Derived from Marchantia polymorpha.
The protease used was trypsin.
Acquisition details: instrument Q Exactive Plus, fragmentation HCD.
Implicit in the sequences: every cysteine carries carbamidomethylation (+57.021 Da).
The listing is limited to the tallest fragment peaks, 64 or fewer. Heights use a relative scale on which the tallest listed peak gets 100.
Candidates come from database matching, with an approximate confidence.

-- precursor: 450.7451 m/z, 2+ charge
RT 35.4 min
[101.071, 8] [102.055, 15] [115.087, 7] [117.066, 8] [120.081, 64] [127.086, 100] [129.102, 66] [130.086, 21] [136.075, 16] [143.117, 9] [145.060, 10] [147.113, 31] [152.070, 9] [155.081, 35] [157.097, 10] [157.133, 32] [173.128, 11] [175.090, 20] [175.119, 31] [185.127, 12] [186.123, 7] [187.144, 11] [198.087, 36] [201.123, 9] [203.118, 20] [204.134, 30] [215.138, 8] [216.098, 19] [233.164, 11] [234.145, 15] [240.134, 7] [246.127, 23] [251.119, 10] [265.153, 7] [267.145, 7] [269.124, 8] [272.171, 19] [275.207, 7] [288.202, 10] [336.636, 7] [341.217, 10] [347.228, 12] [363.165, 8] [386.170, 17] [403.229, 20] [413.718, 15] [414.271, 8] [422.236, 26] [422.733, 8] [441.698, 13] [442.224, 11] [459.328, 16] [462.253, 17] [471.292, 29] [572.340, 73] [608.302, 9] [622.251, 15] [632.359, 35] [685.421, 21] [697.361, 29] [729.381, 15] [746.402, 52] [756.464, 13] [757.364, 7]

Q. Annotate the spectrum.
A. 147.11 is y1 +K, 234.15 is y2 +S, 347.23 is y3 +L, 462.25 is y4 +D, 632.36 is y6 +GL, 746.40 is y7 +N, 155.08 is b2 +GP, 269.12 is b3 +N, 129.10 is y1-H2O, 130.09 is y1-NH3, 729.38 is y7-NH3, 413.72 is y8-NH3^2, 127.09 is a2, 442.22 is precursor-NH3^2

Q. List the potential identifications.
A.
  GPNGLDLSK (confidence 0.99)
Looks chimeric with: GSAITGPIGK [z=2] - 145.06 is b2, 204.13 is y2, 216.10 is b3, 414.27 is y4, 471.29 is y5, 572.34 is y6, 685.42 is y7, 756.46 is y8